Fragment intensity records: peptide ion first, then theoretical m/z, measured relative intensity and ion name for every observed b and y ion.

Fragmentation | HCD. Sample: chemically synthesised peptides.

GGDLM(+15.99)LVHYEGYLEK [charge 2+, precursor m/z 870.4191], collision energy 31
147.113 34 y1
230.077 16 b3
276.155 26 y2
343.161 25 b4
389.239 23 y3
490.197 27 b5
519.748 10 y8^2
603.281 23 b6
609.324 19 y5
699.342 13 y11^2
738.367 23 y6
839.408 14 b8
901.430 37 y7
1002.471 10 b9
1038.489 100 y8
1137.557 36 y9
1250.642 29 y10
1351.599 19 b12
1464.683 9 b13

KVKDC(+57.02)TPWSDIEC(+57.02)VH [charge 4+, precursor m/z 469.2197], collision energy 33
156.077 100 y1
208.092 1 y3^2
228.171 4 b2
255.145 19 y2
272.613 1 y4^2
329.155 4 y5^2
339.173 2 b8^3
356.266 2 b3
366.689 2 b6^2
415.176 19 y3
471.293 2 b4
508.255 8 b8^2
544.218 34 y4
551.771 4 b9^2
609.285 20 b10^2
631.323 1 b5
657.302 7 y5
732.371 9 b6
772.329 3 y6
829.424 1 b7
859.361 1 y7
1015.503 1 b8
1217.562 1 b10

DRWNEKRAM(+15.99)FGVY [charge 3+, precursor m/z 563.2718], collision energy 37
182.081 100 y1
272.135 8 b2
281.150 6 y2
415.201 1 b6^2
458.215 2 b3
485.239 1 y4
493.252 6 b7^2
494.258 3 y8^2
528.770 4 b8^2
572.258 5 b4
602.288 10 b9^2
675.822 3 b10^2
701.300 14 b5
704.333 54 b11^2
753.867 9 b12^2
829.395 1 b6

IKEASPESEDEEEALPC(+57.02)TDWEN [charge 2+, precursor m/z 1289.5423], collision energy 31
133.061 1 y1
262.103 4 y2
448.183 7 y3
529.298 4 b5
563.210 3 y4
664.257 7 y5
755.393 3 b7
824.288 3 y6
842.425 3 b8
921.341 100 y7
971.468 4 b9
1034.425 12 y8
1086.495 4 b10
1215.538 5 b11
1344.580 4 b12
1473.623 6 b13
1544.660 16 b14
1657.744 37 b15

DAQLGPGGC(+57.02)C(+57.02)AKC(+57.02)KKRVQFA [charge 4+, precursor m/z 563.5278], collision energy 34
187.071 42 b2
237.123 6 y2
315.130 33 b3
365.182 2 y3
428.214 6 b4
518.790 9 y8^2
519.260 14 y12^3
538.267 4 y13^3
557.274 21 y14^3
582.837 3 y9^2
589.625 100 y15^3
608.632 67 y16^3
618.356 4 y10^2
620.352 6 y5
646.327 8 y17^3
672.329 4 b18^3
698.371 9 y11^2
748.446 7 y6
778.386 10 y12^2
806.897 17 y13^2
835.408 51 y14^2
883.934 10 y15^2
912.445 18 y16^2
1036.572 5 y8

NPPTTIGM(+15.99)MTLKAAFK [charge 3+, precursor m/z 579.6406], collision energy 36
147.113 100 y1
212.103 40 b2
294.181 54 y2
309.156 9 b3
365.218 30 y3
436.255 62 y4
455.265 30 y8^2
557.293 53 y10^2
564.350 64 y5
613.835 49 y11^2
664.359 31 y12^2
677.434 49 y6
714.883 30 y13^2
763.409 35 y14^2
778.482 65 y7
909.523 58 y8
1056.558 9 y9
1113.579 55 y10

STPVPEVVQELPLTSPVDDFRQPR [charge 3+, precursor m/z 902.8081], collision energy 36
175.119 27 y1
286.140 7 b3
565.291 8 y9^2
703.400 31 y5
764.399 74 y13^2
818.427 24 y6
820.941 35 y14^2
885.463 27 y15^2
949.492 36 y16^2
999.026 46 y17^2
1048.560 25 y18^2
1161.608 100 y20^2
1259.669 10 y22^2